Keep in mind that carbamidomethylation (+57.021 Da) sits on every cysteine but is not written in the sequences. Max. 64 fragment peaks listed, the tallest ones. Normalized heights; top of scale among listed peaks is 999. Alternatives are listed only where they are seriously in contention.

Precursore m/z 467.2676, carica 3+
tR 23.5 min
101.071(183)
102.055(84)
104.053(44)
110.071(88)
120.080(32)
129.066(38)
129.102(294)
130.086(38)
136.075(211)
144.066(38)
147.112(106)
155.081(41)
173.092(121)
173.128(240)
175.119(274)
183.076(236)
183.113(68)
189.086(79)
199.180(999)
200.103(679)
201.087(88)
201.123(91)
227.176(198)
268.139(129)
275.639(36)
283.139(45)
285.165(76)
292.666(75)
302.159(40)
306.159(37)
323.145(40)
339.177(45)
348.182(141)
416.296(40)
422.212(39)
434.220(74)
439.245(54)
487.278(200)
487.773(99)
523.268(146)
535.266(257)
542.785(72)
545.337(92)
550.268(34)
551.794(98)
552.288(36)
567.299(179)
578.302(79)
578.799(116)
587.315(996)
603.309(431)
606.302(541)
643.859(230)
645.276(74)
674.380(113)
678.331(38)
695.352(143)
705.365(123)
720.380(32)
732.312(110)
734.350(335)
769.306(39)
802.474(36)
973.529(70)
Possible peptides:
- LIAEGNKEELRK: secure
Modifications: none; Cleavages seen: 9 of 11; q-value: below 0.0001; From protein: Phosphopentomutase (PGM2, Q96G03); Taxon: Homo sapiens; Measured neutral mass: 1398.781 Da; Stretches of unproven order: G5-N6, L10-R11
Peak annotations: a2 (199.180), y10^2 (587.315), y1-H2O (129.102), y11^2 (643.859), y8^2 (487.278), b2 (227.176), y10-NH3^2 (578.799), y5 (674.380), y1 (147.112), y9^2 (551.794), y4 (545.337), E immonium (102.055), y10-H2O^2 (578.302), y9-H2O^2 (542.785), y8 (973.529), y3 (416.296), y1-NH3 (130.086), y6 (802.474)

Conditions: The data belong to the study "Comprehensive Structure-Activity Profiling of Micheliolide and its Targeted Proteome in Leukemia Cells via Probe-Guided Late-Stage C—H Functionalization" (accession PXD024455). Sampled organism(s): Homo sapiens. Conditions of this sample: strain: M9-ENL1; material: cell lysate; extract: neutravidin pull-down with biotinylated micheliolide probe. Digestion of the proteins employed trypsin. Data were collected with HCD fragmentation on Q Exactive Plus.